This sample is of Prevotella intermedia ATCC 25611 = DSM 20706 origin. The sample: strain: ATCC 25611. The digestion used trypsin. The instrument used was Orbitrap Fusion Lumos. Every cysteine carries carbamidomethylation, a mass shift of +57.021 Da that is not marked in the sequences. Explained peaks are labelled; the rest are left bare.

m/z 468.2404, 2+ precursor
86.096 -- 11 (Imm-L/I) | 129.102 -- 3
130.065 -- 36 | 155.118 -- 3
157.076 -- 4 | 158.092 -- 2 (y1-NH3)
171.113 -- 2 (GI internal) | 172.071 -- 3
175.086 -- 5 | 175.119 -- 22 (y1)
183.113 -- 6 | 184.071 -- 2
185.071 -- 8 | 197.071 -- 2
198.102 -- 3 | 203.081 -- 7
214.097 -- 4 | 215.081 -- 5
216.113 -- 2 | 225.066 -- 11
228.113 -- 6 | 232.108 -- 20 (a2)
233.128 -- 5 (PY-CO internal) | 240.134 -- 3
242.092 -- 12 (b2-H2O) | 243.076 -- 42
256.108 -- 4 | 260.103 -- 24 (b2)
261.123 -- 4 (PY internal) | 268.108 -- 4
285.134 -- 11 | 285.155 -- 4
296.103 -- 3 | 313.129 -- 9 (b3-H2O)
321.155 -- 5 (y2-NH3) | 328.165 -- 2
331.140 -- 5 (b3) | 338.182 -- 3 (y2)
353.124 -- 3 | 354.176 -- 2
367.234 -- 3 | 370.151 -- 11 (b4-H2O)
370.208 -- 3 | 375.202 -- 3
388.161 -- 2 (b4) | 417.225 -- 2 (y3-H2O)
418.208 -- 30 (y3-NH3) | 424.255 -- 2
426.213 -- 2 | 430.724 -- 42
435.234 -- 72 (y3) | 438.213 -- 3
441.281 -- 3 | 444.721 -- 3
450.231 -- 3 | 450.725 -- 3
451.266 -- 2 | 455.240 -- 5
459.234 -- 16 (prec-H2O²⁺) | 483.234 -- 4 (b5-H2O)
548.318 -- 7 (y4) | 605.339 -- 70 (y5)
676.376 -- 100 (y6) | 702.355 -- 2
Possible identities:
- GW(ox)AGIPYR [more likely than not]